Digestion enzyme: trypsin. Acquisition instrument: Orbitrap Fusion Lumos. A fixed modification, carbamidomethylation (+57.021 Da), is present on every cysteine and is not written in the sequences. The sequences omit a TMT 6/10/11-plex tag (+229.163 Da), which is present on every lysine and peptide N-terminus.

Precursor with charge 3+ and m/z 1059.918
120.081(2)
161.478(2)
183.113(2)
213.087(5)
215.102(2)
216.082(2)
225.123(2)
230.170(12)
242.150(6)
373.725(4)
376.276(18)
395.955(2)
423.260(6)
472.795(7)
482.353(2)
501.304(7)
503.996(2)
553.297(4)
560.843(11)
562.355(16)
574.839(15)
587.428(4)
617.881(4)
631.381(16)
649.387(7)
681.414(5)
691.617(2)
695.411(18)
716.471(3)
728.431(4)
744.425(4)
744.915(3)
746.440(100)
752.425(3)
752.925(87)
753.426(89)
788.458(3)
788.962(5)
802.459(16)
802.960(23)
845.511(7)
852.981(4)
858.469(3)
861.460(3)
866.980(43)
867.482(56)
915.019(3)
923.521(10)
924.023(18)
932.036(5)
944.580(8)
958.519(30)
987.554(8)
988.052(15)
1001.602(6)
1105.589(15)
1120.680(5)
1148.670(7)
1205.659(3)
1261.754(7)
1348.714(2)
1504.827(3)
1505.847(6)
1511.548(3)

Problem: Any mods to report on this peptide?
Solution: No modification to report.

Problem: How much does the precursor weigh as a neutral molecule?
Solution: Mass (neutral) 3176.732 Da, computed as (m/z − 1.00728) × 3.

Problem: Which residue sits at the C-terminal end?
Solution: K (lysine).

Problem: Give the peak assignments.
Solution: 376.276 y1, 562.355 y2, 649.387 y3, 746.440 y4, 373.725 y4++, 861.460 y5, 958.519 y6, 1105.589 y7, 553.297 y7++, 587.428 b1, 716.471 b2, 845.511 b3, 423.260 b3++, 944.580 b4, 472.795 b4++, 1001.602 b5, 501.304 b5++, 1148.670 b6, 574.839 b6++, 1261.754 b7, 631.381 b7++, 695.411 b8++, 1504.827 b9, 752.925 b9++, 802.459 b10++, 866.980 b11++, 923.521 b12++, 987.554 b13++, 728.431 y4-H2O, 858.469 b11-NH3++, 1120.680 a6, 213.087 internal PD, 215.102 internal DV, 242.150 internal LQ, 120.081 immonium F, 230.170 whole tag, 753.426 b9++ M+1, 802.960 b10++ M+1, 867.482 b11++ M+1, 924.023 b12++ M+1, 988.052 b13++ M+1

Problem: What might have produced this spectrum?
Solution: KEEVGFLQDVELQVFPDPSWK (99%)

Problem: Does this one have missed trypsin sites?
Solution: Yes, 1; the enzyme did not cut after K1.

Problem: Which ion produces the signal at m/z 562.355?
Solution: Assignment for m/z 562.355: y2, i.e. the last 2 residues (WK), charge 1+.

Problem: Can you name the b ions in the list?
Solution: b1, b2, b3, b4, b5, b6, b7, b8, b9, b10, b11, b12 and b13.